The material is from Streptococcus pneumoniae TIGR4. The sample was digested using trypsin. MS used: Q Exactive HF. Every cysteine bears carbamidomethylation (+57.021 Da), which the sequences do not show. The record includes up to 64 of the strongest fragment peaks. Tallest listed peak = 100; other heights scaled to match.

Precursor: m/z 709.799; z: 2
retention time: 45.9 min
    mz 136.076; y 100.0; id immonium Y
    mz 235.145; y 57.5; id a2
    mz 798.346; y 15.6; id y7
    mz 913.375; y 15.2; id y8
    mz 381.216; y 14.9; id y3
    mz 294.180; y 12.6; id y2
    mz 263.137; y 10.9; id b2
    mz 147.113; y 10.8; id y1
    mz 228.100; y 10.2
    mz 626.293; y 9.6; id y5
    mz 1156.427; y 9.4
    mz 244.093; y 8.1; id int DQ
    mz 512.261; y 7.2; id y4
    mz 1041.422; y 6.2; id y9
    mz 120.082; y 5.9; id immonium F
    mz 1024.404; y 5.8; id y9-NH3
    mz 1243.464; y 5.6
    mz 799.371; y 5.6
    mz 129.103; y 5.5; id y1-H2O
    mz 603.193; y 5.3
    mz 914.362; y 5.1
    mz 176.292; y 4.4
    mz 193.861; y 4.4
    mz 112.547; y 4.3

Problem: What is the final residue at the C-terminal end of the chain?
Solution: Lysine, symbol K.

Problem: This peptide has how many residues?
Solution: It has 12 residues.

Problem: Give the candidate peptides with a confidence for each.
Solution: VYDQDGDNMSFK (99%)

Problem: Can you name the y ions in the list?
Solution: y1, y2, y3, y4, y5, y7, y8 and y9.

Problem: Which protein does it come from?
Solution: Alanine--tRNA ligase (alaS, Q97Q48), residues 267 to 278.